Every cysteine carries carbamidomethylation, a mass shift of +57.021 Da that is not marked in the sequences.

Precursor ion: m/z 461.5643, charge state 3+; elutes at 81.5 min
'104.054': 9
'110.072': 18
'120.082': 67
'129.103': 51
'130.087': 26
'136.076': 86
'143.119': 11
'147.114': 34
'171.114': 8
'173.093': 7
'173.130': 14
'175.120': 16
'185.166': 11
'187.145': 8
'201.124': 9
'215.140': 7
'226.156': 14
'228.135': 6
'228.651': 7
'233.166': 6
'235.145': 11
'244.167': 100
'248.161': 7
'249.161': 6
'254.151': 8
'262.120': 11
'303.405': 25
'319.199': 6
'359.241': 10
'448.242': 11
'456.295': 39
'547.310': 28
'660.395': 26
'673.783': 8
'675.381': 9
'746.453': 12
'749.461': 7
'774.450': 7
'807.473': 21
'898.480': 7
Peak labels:
- 175.12: y1
- 359.24: y3
- 456.30: y4
- 228.65: y4++
- 201.12: b2
- 173.13: a2
- 136.08: immonium Y
ID: TVNNYGDYPALR
Estimated confidence: probable
Theoretical neutral mass: 1381.6626 Da | Species: Drosophila melanogaster | Precursor neutral mass: 1381.671 Da | Stretches of unproven order: T1-V2, N3-Y8, A10-L11

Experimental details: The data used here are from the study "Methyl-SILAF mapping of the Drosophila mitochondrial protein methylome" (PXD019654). The biological source of the sample is Drosophila melanogaster. The peptides come from proteins digested with trypsin. Tandem mass spectra were obtained by HCD.